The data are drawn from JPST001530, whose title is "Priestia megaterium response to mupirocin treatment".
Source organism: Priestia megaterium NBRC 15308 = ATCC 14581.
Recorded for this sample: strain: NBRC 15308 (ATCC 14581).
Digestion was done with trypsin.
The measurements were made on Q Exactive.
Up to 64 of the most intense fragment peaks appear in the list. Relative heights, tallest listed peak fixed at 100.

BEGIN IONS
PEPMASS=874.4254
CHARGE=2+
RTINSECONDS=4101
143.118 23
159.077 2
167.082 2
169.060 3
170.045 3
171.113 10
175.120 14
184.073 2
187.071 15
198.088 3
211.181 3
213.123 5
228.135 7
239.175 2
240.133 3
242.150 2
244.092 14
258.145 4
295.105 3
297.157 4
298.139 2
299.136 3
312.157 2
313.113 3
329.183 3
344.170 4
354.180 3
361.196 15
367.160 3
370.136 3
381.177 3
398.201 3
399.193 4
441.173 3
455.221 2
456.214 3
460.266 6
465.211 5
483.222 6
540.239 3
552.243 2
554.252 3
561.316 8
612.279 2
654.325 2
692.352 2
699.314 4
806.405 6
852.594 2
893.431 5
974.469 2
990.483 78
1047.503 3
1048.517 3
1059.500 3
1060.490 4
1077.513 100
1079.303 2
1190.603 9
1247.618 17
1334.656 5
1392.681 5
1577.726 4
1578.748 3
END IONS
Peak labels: 143.12 [a2], 159.08 [internal GE-CO], 169.06 [internal GE-H2O], 171.11 [b2], 175.12 [y1], 187.07 [internal GE], 228.14 [b3], 240.13 [internal SGI-H2O], 244.09 [internal GEG], 258.15 [internal SGI], 299.14 [internal PSN], 344.17 [y2-NH3], 361.20 [y2], 460.27 [y3], 483.22 [b6-H2O], 540.24 [b7-H2O], 561.32 [y4], 692.35 [y5], 806.41 [y6], 893.43 [y7], 990.48 [y8], 1059.50 [y9-H2O], 1060.49 [y9-NH3], 1077.51 [y9], 1190.60 [y10], 1247.62 [y11], 1334.66 [y12], 1577.73 [y15]
Best match: AVGEGSGISPSNMTVWR
Reliability: 0.99
PTMs: none; Formula: C74H118N22O25S; Calculated monoisotopic mass: 1746.8359 Da; Share of listed intensity explained: 78%; Bond coverage: 14 of 16; Protein's organism: Priestia megaterium; Order taken from the database: A1-V2, E4-G5